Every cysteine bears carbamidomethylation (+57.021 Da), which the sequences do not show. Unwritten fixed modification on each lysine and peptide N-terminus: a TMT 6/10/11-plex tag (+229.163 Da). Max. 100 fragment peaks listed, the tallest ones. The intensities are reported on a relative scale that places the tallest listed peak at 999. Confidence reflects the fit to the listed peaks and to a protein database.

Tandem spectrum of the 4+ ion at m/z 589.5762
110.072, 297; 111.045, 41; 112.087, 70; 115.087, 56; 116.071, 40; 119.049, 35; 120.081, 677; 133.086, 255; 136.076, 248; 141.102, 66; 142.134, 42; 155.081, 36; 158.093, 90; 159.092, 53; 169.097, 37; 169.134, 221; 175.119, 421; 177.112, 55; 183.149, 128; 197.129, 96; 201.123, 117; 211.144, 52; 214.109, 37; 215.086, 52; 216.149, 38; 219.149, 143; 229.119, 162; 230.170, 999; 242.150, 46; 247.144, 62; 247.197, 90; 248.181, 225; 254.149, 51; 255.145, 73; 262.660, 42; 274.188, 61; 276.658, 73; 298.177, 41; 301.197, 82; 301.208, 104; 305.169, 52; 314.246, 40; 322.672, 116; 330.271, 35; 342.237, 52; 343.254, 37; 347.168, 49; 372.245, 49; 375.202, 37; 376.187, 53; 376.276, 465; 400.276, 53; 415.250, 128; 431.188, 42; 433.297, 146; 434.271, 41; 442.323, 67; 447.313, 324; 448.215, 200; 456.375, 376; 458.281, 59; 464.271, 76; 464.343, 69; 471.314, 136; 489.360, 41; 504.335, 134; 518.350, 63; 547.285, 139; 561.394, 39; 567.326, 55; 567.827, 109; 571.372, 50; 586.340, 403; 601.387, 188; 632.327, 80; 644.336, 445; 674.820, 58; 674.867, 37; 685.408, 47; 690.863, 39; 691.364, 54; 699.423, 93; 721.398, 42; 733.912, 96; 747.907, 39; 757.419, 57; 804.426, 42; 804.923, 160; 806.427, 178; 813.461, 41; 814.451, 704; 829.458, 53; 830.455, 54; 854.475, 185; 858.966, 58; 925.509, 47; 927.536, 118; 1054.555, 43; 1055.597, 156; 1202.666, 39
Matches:
#1 GLADLDLQFVEAPLPVTGDR, near certain, 99%
Mods: only the fixed ones
Molecular formula: C103[13C]4H172N25[15N]O33
Theoretical neutral mass: 2354.2685 Da
Matched intensity: 44%
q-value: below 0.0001
Protein match: DUF2996 domain-containing protein (Synpcc7942_1908, Q31LY1)
Protein's organism: Synechococcus elongatus
Neutral mass: 2354.276 Da
Peak labels: 230.170 intact tag, 814.451 b6, 120.081 immonium F, 644.336 y6, 175.119 y1, 586.340 b4, 448.215 y4, 854.475 y8, 1055.597 b8, 547.285 y5, 471.314 b3, 927.536 b7, 322.672 y6^2+, 699.423 b5, 158.093 y1-17, 112.087 immonium R-17, 757.419 y7, 376.187 internal FVE, 400.276 b2, 347.168 y3, 925.509 y9, 1054.555 y10, 431.188 y4-17, 298.177 internal PVT, 1202.666 b9, 375.202 internal QFV

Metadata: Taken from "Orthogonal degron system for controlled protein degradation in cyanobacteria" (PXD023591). The sample comes from Synechococcus elongatus PCC 7942 = FACHB-805. The study installs and optimizes an orthogonal degron system for inducible, controlled protein degradation in the cyanobacterium Synechococcus elongatus PCC 7942. Proteome-wide effects were assessed by TMT-labelled quantitative proteomics comparing uninduced cultures with cultures induced for 2 h and 4 h, three replicates each, all multiplexed in one run. Recorded for this sample: strain: PCC 7942; method: TMT labelling, nanoLC-MS/MS Q Exactive HF-X, HCD DDA; mixed conditions: uninduced, 2 h induced, 4 h induced degron system (3 replicates each). Protein cleavage by trypsin.